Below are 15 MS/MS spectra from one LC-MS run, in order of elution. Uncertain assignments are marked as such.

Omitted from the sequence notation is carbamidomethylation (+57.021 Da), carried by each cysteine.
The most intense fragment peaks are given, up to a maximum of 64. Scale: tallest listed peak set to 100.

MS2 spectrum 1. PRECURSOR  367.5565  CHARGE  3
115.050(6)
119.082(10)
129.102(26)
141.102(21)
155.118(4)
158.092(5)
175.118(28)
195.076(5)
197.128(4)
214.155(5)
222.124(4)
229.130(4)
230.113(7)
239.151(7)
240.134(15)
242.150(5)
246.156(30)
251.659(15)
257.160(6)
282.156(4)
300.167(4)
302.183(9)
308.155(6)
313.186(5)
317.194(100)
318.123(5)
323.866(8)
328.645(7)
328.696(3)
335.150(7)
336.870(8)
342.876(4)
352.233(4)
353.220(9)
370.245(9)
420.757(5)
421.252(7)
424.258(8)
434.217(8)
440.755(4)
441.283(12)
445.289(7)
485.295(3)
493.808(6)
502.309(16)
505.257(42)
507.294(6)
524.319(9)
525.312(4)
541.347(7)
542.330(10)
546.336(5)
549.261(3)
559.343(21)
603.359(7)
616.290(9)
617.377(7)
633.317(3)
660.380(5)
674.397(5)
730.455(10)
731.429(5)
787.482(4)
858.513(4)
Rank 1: KQLATK(+114.04)AAR (0.99)
Order not fixed by the main ion series: K1-Q2
Assigned peaks:
* 158.092 = y1-17
* 175.118 = y1
* 214.155 = QL-28 internal
* 229.130 = y2-17
* 239.151 = b2-18
* 240.134 = b2-17
* 242.150 = QL internal
* 246.156 = y2
* 257.160 = b2
* 300.167 = y3-17
* 313.186 = QLA internal
* 317.194 = y3
* 352.233 = b3-18
* 353.220 = b3-17
* 370.245 = b3
* 424.258 = b4-17
* 441.283 = b4
* 524.319 = b5-18
* 542.330 = b5
* 660.380 = y5

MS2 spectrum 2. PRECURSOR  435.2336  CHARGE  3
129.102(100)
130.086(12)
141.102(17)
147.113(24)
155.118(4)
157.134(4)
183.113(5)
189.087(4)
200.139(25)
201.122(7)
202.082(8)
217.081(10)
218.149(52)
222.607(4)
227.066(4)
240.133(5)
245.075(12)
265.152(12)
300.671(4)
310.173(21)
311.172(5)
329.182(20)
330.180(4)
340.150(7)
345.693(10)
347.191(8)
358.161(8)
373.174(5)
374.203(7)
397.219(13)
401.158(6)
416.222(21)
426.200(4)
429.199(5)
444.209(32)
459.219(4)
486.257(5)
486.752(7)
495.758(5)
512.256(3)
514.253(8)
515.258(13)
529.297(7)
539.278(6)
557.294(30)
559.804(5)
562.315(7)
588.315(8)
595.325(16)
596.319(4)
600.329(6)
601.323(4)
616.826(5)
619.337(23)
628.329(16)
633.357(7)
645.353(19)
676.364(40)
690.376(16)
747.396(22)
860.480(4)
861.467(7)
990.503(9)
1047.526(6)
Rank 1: AKEDLAK(+114.04)SEAK (0.99)
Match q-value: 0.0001; Order not fixed by the main ion series: K7-S8
Assigned peaks:
* 129.102 = y1-18
* 130.086 = y1-17
* 147.113 = y1
* 183.113 = b2-17
* 189.087 = SE-28 internal
* 200.139 = b2
* 201.122 = y2-17
* 217.081 = SE internal
* 218.149 = y2
* 222.607 = b4(2+)
* 227.066 = ED-18 internal
* 245.075 = ED internal
* 311.172 = b3-18
* 329.182 = b3
* 340.150 = EDL-18 internal
* 347.191 = y3
* 358.161 = EDL internal
* 373.174 = KED internal
* 374.203 = y6(2+)
* 426.200 = b4-18
* 429.199 = EDLA internal
* 444.209 = b4
* 459.219 = K(+114.04)SE internal
* 486.257 = KEDL internal
* 529.297 = a5
* 539.278 = b5-18
* 557.294 = b5
* 616.826 = y10(2+)
* 628.329 = b6
* 676.364 = y5
* 747.396 = y6
* 860.480 = y7

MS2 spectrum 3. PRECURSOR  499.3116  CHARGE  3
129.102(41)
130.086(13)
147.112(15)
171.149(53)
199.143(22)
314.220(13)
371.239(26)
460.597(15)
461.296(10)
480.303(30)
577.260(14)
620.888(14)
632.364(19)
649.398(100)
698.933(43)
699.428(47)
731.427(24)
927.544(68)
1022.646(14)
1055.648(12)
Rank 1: VVK(+114.04)KPVVEKVEK (0.90); VVKK(+114.04)PVVEKVEK (0.05)
The peaks do not settle the modification site.
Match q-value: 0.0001; Order not fixed by the main ion series: P5-V6, E8-E11
Assigned peaks, assuming the first:
* 129.102 = y1-18
* 130.086 = y1-17
* 147.112 = y1
* 171.149 = a2
* 199.143 = b2
* 371.239 = K(+114.04)K internal
* 632.364 = y5
* 649.398 = y10(2+)
* 698.933 = y11(2+)
* 731.427 = y6
* 927.544 = y8
* 1055.648 = y9

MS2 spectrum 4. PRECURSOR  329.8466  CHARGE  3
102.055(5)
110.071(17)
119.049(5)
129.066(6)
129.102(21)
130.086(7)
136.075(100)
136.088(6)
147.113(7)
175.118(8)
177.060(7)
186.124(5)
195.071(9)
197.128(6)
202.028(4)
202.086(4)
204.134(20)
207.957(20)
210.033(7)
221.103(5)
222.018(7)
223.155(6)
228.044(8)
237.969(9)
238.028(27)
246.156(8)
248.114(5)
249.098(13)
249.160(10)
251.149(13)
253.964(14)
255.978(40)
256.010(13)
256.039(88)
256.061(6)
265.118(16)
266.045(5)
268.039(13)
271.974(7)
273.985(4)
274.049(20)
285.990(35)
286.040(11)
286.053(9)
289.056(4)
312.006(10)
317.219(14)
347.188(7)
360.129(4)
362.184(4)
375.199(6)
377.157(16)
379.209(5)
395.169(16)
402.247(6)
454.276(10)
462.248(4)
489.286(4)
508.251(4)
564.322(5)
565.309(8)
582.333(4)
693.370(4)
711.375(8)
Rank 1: LYEQHLGK (0.99)
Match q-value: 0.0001; Order not fixed by the main ion series: L1-Y2
Assigned peaks:
* 102.055 = immonium E
* 110.071 = immonium H
* 129.102 = y1-18
* 130.086 = y1-17
* 136.075 = immonium Y
* 147.113 = y1
* 186.124 = y2-18
* 204.134 = y2
* 249.160 = a2
* 317.219 = y3
* 347.188 = y6-18(2+)
* 377.157 = EQH-18 internal
* 379.209 = QHL internal
* 395.169 = EQH internal
* 454.276 = y4
* 508.251 = EQHL internal
* 565.309 = y5-17
* 582.333 = y5
* 693.370 = y6-18
* 711.375 = y6

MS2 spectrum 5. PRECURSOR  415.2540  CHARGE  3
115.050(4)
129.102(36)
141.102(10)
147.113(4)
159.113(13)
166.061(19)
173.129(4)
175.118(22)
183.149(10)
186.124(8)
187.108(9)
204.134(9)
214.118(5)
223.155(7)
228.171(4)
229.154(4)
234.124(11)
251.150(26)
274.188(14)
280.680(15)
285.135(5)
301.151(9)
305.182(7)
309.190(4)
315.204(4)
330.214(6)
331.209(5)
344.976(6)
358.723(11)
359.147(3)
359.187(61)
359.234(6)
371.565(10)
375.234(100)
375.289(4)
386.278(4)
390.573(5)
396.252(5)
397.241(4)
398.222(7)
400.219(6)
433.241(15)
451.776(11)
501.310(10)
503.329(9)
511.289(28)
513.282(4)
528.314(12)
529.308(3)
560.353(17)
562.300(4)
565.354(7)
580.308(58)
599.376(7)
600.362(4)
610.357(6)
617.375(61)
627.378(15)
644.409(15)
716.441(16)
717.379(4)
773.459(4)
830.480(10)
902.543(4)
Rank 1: KVSVNVK(+114.04)TVR (0.99)
Order not fixed by the main ion series: K1-V2
Assigned peaks:
* 175.118 = y1
* 228.171 = b2
* 274.188 = y2
* 301.151 = SVN internal
* 309.190 = y4(2+)
* 315.204 = b3
* 358.723 = y5(2+)
* 375.234 = y3
* 397.241 = b4-17
* 400.219 = VSVN internal
* 511.289 = b5-17
* 528.314 = b5
* 610.357 = b6-17
* 617.375 = y4
* 627.378 = b6
* 716.441 = y5
* 830.480 = y6

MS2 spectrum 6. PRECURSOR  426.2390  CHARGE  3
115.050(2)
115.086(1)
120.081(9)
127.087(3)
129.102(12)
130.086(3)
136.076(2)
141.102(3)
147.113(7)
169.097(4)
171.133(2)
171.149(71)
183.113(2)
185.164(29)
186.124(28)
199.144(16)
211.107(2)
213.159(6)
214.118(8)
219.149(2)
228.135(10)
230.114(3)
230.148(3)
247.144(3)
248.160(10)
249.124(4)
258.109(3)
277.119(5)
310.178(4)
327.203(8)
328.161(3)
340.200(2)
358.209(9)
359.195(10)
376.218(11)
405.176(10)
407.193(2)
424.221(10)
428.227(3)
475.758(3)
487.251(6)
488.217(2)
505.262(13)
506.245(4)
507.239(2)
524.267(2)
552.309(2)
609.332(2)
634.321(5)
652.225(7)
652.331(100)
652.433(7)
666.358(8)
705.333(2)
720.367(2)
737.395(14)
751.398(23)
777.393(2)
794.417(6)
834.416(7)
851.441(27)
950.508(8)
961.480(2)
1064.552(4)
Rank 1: VINVNAK(+114.04)NYK (0.99)
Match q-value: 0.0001; Order not fixed by the main ion series: V1-I2
Assigned peaks:
* 129.102 = y1-18
* 130.086 = y1-17
* 136.076 = immonium Y
* 147.113 = y1
* 185.164 = a2
* 213.159 = b2
* 310.178 = y2
* 327.203 = b3
* 328.161 = NVN internal
* 407.193 = y3-17
* 424.221 = y3
* 428.227 = NAK(+114.04) internal
* 475.758 = y7(2+)
* 524.267 = y8-17(2+)
* 666.358 = y4
* 720.367 = y5-17
* 737.395 = y5
* 834.416 = y6-17
* 851.441 = y6
* 950.508 = y7
* 1064.552 = y8
Another precursor seems to contribute: VVFEQTK (2+, m/z 425.74): b2 199.144, y2 248.160, y3 376.218, y4 505.262, y5 652.331, y6 751.398

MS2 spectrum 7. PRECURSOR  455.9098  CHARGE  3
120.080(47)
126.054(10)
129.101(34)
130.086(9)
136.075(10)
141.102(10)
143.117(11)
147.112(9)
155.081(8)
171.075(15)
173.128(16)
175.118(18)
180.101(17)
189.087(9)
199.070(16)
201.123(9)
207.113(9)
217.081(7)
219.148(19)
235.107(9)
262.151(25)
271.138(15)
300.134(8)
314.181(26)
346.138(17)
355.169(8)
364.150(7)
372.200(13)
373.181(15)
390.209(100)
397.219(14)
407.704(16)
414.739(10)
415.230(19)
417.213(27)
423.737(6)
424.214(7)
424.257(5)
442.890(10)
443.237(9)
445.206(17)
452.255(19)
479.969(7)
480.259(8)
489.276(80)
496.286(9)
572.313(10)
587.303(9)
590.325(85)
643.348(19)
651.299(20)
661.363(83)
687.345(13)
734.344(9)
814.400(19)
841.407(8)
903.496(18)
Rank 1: ESFVK(+114.04)ATVQSR (0.99)
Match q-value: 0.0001; Order not fixed by the main ion series: E1-S2
Assigned peaks:
* 120.080 = immonium F
* 173.128 = TV-28 internal
* 175.118 = y1
* 189.087 = a2
* 199.070 = b2-18
* 201.123 = TV internal
* 207.113 = SF-28 internal
* 217.081 = b2
* 235.107 = SF internal
* 262.151 = y2
* 314.181 = K(+114.04)A internal
* 346.138 = b3-18
* 364.150 = b3
* 372.200 = y3-18
* 373.181 = y3-17
* 390.209 = y3
* 397.219 = K(+114.04)AT-18 internal
* 415.230 = K(+114.04)AT internal
* 445.206 = b4-18
* 452.255 = y7(2+)
* 489.276 = y4
* 572.313 = y5-18
* 587.303 = b10-18(2+)
* 590.325 = y5
* 643.348 = y6-18
* 661.363 = y6
* 687.345 = b5-18
* 903.496 = y7

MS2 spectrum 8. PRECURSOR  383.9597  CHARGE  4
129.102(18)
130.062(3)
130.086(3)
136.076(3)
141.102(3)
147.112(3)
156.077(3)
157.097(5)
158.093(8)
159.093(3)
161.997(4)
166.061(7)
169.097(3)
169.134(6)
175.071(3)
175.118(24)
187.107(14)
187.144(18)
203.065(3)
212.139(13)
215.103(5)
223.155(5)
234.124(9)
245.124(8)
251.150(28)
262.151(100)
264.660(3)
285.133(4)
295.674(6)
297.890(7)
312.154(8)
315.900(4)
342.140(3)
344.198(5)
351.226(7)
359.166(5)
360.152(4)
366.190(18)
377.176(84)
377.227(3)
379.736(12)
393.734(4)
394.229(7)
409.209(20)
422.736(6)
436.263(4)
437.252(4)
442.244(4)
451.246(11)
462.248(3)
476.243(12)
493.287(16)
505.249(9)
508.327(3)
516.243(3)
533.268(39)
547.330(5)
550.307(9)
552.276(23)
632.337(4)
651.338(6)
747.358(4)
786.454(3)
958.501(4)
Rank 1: LHK(+114.04)PPVDVGVDSR (0.99)
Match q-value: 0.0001; Order not fixed by the main ion series: L1-H2
Assigned peaks:
* 129.102 = VG-28 internal
* 157.097 = VG internal
* 158.093 = y1-17
* 175.071 = DS-28 internal
* 175.118 = y1
* 187.107 = VD-28 internal
* 203.065 = DS internal
* 215.103 = VD internal
* 223.155 = a2
* 245.124 = y2-17
* 251.150 = b2
* 262.151 = y2
* 295.674 = b4(2+)
* 312.154 = PVD internal
* 344.198 = b5(2+)
* 359.166 = y3-18
* 360.152 = y3-17
* 377.176 = y3
* 393.734 = b6(2+)
* 409.209 = PPVD internal
* 437.252 = K(+114.04)PP internal
* 442.244 = b7-18(2+)
* 451.246 = b7(2+)
* 476.243 = y4
* 493.287 = b3
* 516.243 = y5-17
* 533.268 = y5
* 632.337 = y6
* 747.358 = y7
* 786.454 = b6

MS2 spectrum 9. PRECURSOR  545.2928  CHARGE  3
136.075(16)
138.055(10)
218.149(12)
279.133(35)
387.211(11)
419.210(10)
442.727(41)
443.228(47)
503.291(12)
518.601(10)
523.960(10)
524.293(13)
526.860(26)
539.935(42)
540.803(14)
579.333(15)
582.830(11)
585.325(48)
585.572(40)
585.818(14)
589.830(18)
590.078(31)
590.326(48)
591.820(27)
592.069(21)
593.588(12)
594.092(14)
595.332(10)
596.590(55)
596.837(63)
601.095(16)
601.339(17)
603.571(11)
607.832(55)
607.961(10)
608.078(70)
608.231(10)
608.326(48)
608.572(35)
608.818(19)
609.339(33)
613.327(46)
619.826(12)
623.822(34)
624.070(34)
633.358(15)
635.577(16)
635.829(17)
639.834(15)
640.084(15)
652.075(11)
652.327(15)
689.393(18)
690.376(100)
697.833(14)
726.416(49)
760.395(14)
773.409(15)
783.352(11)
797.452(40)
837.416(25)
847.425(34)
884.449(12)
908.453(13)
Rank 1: K(+114.04)AEIGIAM(+15.99)GSGTAVAK (0.90)
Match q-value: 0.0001; Order not fixed by the main ion series: K1-E3, I4-G5, S10-V14, A15-K16
Assigned peaks:
* 218.149 = y2
* 387.211 = y9-64(2+)
* 419.210 = y9(2+)
* 443.228 = b3
* 523.960 = p-64(3+)
* 524.293 = p-64(3+) iso1
* 613.327 = b5
* 633.358 = y7
* 652.327 = y14-17(2+)
* 690.376 = y8
* 726.416 = b6
* 797.452 = b7
* 837.416 = y9
* 908.453 = y10

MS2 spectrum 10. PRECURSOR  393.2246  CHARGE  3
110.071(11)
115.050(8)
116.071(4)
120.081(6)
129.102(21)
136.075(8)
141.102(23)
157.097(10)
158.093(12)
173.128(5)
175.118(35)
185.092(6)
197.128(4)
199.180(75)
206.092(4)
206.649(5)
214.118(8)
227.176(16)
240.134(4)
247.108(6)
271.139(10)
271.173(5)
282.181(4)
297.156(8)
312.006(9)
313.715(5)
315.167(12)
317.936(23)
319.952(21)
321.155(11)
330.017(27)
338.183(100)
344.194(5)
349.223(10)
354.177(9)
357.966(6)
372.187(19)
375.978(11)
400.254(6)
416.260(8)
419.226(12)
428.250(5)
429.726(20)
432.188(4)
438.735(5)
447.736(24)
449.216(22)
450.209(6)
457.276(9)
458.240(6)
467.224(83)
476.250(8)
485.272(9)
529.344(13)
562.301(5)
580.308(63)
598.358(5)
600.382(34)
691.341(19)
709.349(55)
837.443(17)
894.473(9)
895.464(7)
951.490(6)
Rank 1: LIK(+114.04)EIEYR (0.99)
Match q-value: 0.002; Order not fixed by the main ion series: none
Assigned peaks:
* 136.075 = immonium Y
* 158.093 = y1-17
* 175.118 = y1
* 199.180 = a2
* 227.176 = b2
* 321.155 = y2-17
* 338.183 = y2
* 344.194 = K(+114.04)E-28 internal
* 354.177 = K(+114.04)E-18 internal
* 372.187 = K(+114.04)E internal
* 449.216 = y3-18
* 467.224 = y3
* 476.250 = y6(2+)
* 485.272 = IK(+114.04)E internal
* 562.301 = y4-18
* 580.308 = y4
* 598.358 = b4
* 691.341 = y5-18
* 709.349 = y5
* 951.490 = y6

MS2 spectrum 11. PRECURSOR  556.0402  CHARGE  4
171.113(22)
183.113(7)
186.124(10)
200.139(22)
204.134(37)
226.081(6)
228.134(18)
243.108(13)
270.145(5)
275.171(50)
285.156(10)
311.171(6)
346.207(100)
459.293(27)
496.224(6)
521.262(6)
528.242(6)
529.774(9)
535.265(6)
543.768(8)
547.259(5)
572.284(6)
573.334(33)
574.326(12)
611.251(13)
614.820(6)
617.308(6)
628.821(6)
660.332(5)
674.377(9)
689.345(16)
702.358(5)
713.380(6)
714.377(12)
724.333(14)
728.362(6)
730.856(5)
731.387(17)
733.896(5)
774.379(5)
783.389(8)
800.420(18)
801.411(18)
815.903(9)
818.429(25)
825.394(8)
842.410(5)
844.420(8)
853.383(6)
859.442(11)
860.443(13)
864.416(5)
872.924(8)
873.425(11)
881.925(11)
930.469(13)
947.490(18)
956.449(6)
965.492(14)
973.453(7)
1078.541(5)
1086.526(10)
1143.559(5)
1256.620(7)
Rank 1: AVNQDK(+114.04)KNMLFSGTNIAAGK (0.55); AVNQDKK(+114.04)NMLFSGTNIAAGK (0.40)
The peaks do not settle the modification site.
Assigned peaks, assuming the first:
* 171.113 = b2
* 186.124 = y2-18
* 200.139 = NI-28 internal
* 204.134 = y2
* 228.134 = NI internal
* 243.108 = NQ internal
* 275.171 = y3
* 285.156 = b3
* 346.207 = y4
* 459.293 = y5
* 528.242 = b5
* 572.284 = b9(2+)
* 573.334 = y6
* 628.821 = b10(2+)
* 674.377 = y7
* 702.358 = b11(2+)
* 714.377 = y8-17
* 774.379 = b13(2+)
* 800.420 = y9-18
* 801.411 = y9-17
* 815.903 = b14-18(2+)
* 818.429 = y9
* 872.924 = b15-18(2+)
* 873.425 = b15-17(2+)
* 881.925 = b15(2+)
* 947.490 = y10-18
* 965.492 = y10
* 1143.559 = b9
* 1256.620 = b10

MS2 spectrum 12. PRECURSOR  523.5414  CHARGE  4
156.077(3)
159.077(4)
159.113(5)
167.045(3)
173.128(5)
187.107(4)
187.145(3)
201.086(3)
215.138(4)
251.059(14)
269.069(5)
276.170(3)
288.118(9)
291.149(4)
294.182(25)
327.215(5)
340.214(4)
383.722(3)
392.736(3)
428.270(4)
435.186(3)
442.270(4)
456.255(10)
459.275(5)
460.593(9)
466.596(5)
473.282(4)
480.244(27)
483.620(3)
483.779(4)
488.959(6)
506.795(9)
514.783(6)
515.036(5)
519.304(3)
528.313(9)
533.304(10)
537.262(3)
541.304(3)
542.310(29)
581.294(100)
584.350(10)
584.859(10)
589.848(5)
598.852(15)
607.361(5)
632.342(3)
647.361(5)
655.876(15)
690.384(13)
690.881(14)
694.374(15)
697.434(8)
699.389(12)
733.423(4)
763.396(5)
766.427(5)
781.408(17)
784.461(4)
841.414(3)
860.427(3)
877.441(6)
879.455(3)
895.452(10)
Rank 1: RAVEKLSVEALNSLTGEFK (0.99)
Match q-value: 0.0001; Order not fixed by the main ion series: R1-V3, G16-E17, F18-K19
Assigned peaks:
* 159.077 = TG internal
* 159.113 = SV-28 internal
* 187.107 = SV internal
* 187.145 = LT-28 internal
* 201.086 = EA internal
* 215.138 = LT internal
* 276.170 = y2-18
* 288.118 = TGE internal
* 291.149 = y5(2+)
* 294.182 = y2
* 327.215 = b3
* 340.214 = b6-18(2+)
* 392.736 = b7(2+)
* 435.186 = TGEF internal
* 442.270 = b8(2+)
* 456.255 = b4
* 466.596 = b13(3+)
* 480.244 = y4
* 506.795 = b9(2+)
* 533.304 = b10-18(2+)
* 542.310 = b10(2+)
* 581.294 = y5
* 584.350 = b5
* 589.848 = b11-18(2+)
* 598.852 = b11(2+)
* 647.361 = b12-17(2+)
* 655.876 = b12(2+)
* 690.384 = b13-18(2+)
* 690.881 = b13-17(2+)
* 694.374 = y6
* 697.434 = b6
* 699.389 = b13(2+)
* 763.396 = y7-18
* 781.408 = y7
* 784.461 = b7
* 877.441 = y8-18
* 895.452 = y8

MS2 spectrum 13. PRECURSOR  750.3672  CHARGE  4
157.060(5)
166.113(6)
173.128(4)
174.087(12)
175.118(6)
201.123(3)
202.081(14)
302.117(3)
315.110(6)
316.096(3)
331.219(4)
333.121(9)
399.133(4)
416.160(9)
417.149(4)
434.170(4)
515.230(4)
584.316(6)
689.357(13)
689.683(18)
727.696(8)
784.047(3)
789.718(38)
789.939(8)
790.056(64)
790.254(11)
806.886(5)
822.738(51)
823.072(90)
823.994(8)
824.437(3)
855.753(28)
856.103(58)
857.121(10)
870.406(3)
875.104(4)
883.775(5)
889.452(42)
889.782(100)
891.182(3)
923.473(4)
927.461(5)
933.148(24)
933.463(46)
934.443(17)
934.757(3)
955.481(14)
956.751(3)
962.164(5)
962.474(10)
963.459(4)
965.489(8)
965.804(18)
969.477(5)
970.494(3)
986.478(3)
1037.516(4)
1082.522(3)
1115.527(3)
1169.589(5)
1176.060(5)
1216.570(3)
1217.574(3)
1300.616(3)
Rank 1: NSMTVVWDRPTVDGGSEINGYFLERR (0.90)
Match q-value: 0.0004; Order not fixed by the main ion series: N1-S2, P10-V12, D13-E17, I18-E24
Assigned peaks:
* 166.113 = y2(2+)
* 174.087 = a2
* 175.118 = y1
* 202.081 = b2
* 315.110 = b3-18
* 316.096 = b3-17
* 331.219 = y2
* 333.121 = b3
* 416.160 = b4-18
* 434.170 = b4
* 515.230 = b5-18
* 584.316 = y9(2+)
* 689.357 = y18(3+)
* 727.696 = y19(3+)
* 789.718 = y20(3+)
* 790.056 = y20(3+) iso1
* 806.886 = y14(2+)
* 822.738 = y21(3+)
* 823.072 = y21(3+) iso1
* 889.452 = y23(3+)
* 889.782 = y23(3+) iso1
* 923.473 = y7-17
* 955.481 = y17(2+)
* 1037.516 = y8-17
* 1082.522 = y19-17(2+)

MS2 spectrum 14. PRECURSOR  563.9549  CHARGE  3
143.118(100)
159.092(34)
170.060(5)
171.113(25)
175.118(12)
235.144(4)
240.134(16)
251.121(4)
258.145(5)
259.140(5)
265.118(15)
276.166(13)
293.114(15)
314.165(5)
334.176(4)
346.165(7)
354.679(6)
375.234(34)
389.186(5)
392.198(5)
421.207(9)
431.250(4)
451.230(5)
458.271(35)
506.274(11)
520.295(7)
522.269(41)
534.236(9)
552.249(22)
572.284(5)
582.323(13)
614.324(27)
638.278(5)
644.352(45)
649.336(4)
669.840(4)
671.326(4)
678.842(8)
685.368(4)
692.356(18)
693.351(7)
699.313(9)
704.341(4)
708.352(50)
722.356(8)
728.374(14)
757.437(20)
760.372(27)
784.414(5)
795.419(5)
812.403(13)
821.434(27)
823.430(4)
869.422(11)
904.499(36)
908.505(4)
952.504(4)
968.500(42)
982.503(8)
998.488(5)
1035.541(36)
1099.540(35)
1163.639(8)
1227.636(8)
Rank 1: AVYEKMFLWM(+15.99)VTR (0.99)
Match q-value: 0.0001; Order not fixed by the main ion series: A1-V2
Assigned peaks:
* 143.118 = a2
* 159.092 = immonium W
* 171.113 = b2
* 175.118 = y1
* 240.134 = EK-18 internal
* 258.145 = EK internal
* 259.140 = y2-17
* 265.118 = YE-28 internal
* 276.166 = y2
* 293.114 = YE internal
* 334.176 = b3
* 346.165 = y5-17(2+)
* 354.679 = y5(2+)
* 375.234 = y3
* 389.186 = EKM internal
* 392.198 = MFL internal
* 421.207 = YEK internal
* 458.271 = y4-64
* 520.295 = KMFL internal
* 522.269 = y4
* 534.236 = WM(+15.99)VT internal
* 552.249 = YEKM internal
* 582.323 = y9-64(2+)
* 614.324 = y9(2+)
* 644.352 = y5-64
* 669.840 = y10-18(2+)
* 678.842 = y10(2+)
* 704.341 = b6-18
* 708.352 = y5
* 722.356 = b6
* 728.374 = y11-64(2+)
* 757.437 = y6-64
* 760.372 = y11(2+)
* 821.434 = y6
* 869.422 = b7
* 904.499 = y7-64
* 968.500 = y7
* 982.503 = b8
* 1035.541 = y8-64
* 1099.540 = y8
* 1163.639 = y9-64
* 1227.636 = y9

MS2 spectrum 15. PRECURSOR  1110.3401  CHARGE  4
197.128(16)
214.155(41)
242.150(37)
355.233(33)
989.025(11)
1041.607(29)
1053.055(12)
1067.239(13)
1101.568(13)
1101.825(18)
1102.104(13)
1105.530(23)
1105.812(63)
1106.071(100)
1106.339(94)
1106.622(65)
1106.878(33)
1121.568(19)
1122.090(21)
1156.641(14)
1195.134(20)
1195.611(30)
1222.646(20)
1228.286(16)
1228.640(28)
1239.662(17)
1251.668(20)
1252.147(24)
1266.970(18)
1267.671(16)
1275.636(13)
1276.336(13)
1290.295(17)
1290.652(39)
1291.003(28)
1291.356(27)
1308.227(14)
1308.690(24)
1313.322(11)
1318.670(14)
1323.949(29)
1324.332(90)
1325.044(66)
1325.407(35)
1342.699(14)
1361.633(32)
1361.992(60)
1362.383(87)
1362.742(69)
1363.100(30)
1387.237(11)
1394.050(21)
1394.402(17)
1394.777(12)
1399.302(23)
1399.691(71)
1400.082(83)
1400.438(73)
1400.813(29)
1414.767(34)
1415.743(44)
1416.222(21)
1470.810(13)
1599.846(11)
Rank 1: QLLLTADDRVNPCIGGVILFHETLYEKADDGRPFPQVIK (0.90)
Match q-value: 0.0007; Order not fixed by the main ion series: Q1-L2, D8-N11, P12-V17, H21-E22, T23-Y25, A28-D29, G31-K39
Assigned peaks:
* 214.155 = a2
* 242.150 = b2
* 355.233 = b3
* 989.025 = y17(2+)
* 1041.607 = y9
* 1067.239 = y28(3+)
* 1105.812 = p-18(4+)
* 1106.071 = p-17(4+)
* 1122.090 = y19(2+)
* 1156.641 = y10
* 1195.611 = y20(2+)
* 1222.646 = b11-17
* 1228.640 = y32(3+)
* 1239.662 = b11
* 1252.147 = y21(2+)
* 1266.970 = y33(3+)
* 1290.652 = y34(3+)
* 1308.690 = y22(2+)
* 1324.332 = y35(3+)
* 1342.699 = y12
* 1470.810 = y13
* 1599.846 = y14

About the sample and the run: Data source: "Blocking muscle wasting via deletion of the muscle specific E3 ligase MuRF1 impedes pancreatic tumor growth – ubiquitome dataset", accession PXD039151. Species sampled: Mus musculus. Conditions of this sample: material: tibialis anterior muscle (pooled); extract: diGly (K-ε-GG) ubiquitin remnant peptide enrichment. Enzyme: trypsin. Peptides were fragmented with HCD and the spectra were recorded on Orbitrap Fusion Lumos.